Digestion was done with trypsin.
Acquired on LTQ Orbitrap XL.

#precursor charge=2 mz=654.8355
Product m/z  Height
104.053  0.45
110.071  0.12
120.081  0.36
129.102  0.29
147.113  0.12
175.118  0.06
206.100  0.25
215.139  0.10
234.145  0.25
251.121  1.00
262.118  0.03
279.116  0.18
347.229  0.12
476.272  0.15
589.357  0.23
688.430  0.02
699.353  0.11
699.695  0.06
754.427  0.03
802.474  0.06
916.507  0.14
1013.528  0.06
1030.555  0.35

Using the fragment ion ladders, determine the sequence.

Charge 2+ and m/z 654.8355 put the neutral mass of the precursor at 1307.656 Da.

y series | from C-terminus | start H2O + H+ (19.018):
y1 147.113: +128.095 = K
y2 234.145: +87.032 = S
y3 347.229: +113.084 = L/I
y4 476.272: +129.043 = E
y5 589.357: +113.085 = L/I
y6 688.430: +99.073 = V
y7 802.474: +114.044 = N
y8 916.507: +114.033 = N
y9 1030.555: +114.048 = N
Taking the last y ion from MH+ leaves 278.11 = maybe D + Y, or F + M; order not shown

Sequence with mass gaps: <gap 278.11>NNNVLELSK. Mass does not tell L from I, so L stands for either.

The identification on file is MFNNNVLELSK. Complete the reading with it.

MF accounts for the 278.11 gap (calc. 278.109).
Whole peptide: calculated 1307.654 Da, measured 1307.656.

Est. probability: 0.99
Matched peaks:
104.053  imm M
120.081  imm F
129.102  y1-H2O
147.113  y1
234.145  y2
251.121  a2
262.118  internal FN
279.116  b2
347.229  y3
476.272  y4
589.357  y5
688.430  y6
802.474  y7
916.507  y8
1013.528  y9-NH3
1030.555  y9